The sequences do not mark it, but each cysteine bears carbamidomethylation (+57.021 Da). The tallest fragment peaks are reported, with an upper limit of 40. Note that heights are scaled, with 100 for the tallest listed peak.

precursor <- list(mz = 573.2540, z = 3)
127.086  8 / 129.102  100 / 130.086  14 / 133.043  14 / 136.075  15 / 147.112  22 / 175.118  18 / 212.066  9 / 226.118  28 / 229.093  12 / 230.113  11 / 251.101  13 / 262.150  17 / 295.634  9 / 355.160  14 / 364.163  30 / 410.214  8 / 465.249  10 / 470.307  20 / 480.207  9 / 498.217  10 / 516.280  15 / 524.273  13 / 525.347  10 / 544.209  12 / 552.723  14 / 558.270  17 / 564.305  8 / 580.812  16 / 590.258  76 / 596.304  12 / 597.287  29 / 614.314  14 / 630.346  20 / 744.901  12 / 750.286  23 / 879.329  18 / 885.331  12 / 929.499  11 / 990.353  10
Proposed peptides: no peptide assigned
Neutral mass: 1716.740 Da

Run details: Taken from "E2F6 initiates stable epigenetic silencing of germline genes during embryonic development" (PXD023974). In terms of species, the sample is from Mus musculus. Conditions of this sample: strain: E14TG2a embryonic stem cells; material: nuclear extract; genotype: control (no tagged E2F6); treatment: anti-HA immunoprecipitation. Data acquired on Q Exactive Plus.